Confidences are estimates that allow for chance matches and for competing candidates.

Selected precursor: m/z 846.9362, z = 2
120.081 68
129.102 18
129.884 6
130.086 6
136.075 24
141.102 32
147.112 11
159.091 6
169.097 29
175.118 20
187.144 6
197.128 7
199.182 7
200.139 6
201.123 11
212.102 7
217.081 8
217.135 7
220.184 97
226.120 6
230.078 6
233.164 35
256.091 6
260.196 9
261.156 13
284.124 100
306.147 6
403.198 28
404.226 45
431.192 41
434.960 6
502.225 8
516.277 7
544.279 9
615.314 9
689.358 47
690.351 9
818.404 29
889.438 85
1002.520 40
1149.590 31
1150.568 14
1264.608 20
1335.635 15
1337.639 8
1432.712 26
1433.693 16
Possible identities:
  IFPADFIAEGLDQTR [secure]
Molecular formula: C77H117N19O24 | Theoretical neutral mass: 1691.8519 Da | Mass error: +3.5 ppm | Intensity explained: 67% | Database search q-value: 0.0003 | Protein: isoleucine--tRNA ligase (PF3D7_1332900, Q8IDZ9) | Residues: 734-748 | Species: Plasmodium falciparum | Observed mass: 1691.858 Da
Fragment assignments:
y1: 175.12
y3: 404.23
y6: 689.36
y7: 818.40
y8: 889.44
y9: 1002.52
y10: 1149.59
y11: 1264.61
y12: 1335.64
y13: 1432.71
b2: 261.16
b5: 544.28
y4-NH3: 502.23
y5-NH3: 615.31
a2: 233.16
internal-PA-CO: 141.10
internal-PA: 169.10
internal-PAD: 284.12
internal-FPAD: 431.19
Imm-F: 120.08

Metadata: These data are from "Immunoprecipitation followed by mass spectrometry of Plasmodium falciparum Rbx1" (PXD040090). The analysed material came from Plasmodium falciparum 3D7. The enzyme used for digestion was trypsin. These are HCD spectra acquired on Q Exactive HF.